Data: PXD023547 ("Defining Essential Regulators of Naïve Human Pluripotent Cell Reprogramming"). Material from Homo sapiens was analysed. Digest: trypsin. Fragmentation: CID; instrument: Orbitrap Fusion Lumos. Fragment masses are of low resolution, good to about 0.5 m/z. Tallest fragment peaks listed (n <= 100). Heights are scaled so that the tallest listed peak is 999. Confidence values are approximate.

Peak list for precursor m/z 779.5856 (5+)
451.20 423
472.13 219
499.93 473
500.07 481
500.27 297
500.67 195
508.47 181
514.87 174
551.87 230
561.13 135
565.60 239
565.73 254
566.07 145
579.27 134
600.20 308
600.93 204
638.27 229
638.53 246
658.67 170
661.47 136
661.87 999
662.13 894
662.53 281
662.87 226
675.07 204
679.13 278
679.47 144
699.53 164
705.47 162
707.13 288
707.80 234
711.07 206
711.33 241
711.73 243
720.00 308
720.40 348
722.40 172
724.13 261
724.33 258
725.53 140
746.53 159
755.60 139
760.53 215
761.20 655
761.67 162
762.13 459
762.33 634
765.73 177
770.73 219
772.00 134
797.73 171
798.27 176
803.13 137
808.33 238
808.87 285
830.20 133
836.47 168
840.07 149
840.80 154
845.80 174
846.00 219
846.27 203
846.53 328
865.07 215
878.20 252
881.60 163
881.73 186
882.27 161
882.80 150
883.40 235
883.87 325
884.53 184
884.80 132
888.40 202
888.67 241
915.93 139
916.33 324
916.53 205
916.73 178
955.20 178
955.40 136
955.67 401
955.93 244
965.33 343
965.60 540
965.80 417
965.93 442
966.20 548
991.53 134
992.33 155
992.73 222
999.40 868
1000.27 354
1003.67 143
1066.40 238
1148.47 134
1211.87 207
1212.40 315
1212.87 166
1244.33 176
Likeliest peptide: [+304.2071]-ADN[+0.9840]NFN[+0.9840]K[+304.2071]EQQNAFYEILNMPNLNEEQR, doubtful, 15%; else [+304.2071]-ADNN[+0.9840]FN[+0.9840]K[+304.2071]EQQNAFYEILNMPNLNEEQR, doubtful, 15%; else [+304.2071]-ADNN[+0.9840]FNK[+304.2071]EQQNAFYEILNMPNLNEEQR via the M+1 peak, doubtful, 10%; else [+304.2071]-ADN[+0.9840]NFNK[+304.2071]EQ[+0.9840]QNAFYEILNMPNLNEEQR, doubtful, 10%
Interpreted peaks, taking the likeliest candidate:
- 561.13: y4
- 675.07: y5
- 720.40: b4
- 836.47: b9^2
- 955.67: y15^2
- 999.40: y8
- 1000.27: y8 M+1
- 1212.40: b15^2
- 1244.33: y10